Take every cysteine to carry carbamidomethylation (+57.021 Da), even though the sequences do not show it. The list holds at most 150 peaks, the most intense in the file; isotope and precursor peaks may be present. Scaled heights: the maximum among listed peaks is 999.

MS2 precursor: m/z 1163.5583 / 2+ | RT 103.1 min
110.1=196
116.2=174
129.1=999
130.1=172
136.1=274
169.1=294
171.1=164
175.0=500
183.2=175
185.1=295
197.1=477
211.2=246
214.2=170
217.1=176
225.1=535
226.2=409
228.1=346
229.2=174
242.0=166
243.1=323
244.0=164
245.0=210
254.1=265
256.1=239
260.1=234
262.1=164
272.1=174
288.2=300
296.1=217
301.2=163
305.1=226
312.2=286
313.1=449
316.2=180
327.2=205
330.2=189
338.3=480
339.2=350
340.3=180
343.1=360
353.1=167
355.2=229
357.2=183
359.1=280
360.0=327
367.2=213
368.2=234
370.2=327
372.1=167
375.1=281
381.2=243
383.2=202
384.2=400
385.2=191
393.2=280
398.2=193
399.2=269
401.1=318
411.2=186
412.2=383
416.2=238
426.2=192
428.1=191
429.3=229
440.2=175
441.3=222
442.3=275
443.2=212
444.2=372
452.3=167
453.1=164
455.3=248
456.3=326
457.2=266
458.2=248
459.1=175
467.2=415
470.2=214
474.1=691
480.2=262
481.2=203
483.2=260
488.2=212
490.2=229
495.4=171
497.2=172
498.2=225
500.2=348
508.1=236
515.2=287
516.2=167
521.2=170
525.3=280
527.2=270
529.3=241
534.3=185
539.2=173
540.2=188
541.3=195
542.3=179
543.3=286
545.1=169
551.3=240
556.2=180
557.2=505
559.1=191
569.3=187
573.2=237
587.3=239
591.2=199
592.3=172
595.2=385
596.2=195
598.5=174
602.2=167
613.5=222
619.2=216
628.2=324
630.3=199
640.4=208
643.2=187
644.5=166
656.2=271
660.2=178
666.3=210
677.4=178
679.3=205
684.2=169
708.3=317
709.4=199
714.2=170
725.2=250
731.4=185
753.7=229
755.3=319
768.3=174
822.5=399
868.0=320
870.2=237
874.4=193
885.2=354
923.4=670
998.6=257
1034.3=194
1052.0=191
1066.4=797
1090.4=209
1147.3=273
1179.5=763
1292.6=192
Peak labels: y1 175.0, y4 508.1, y5 595.2, y6 708.3, y7 822.5, y8 923.4, y9 1066.4, y10 1179.5, y11 1292.6, b2 260.1, b3 375.1, b5 619.2, b8 1034.3, b9 1147.3, b2-H2O 242.0, b2-NH3 243.1, b3-H2O 357.2, b5-NH3 602.2, y4-H2O or b4 490.2, y5 isotope 596.2
Top candidate: MKDDEWNDIIE[Methyl]TNLSSVFR
How sure: 45%
Could also be: MKDDEWNDILE[Methyl]TNLSSVFR 45%
The sequence fits with Ile and with Leu.
Observed mass: 2325.102 Da

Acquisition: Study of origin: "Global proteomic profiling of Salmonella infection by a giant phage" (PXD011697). Organism of origin: Salmonella phage SPN3US. Sample conditions: material: cells; medium: M9CA medium with glucose. Protein digestion was performed with trypsin. Analysis was carried out on Orbitrap Fusion Lumos. Expect fragment mass errors of up to 0.5 m/z.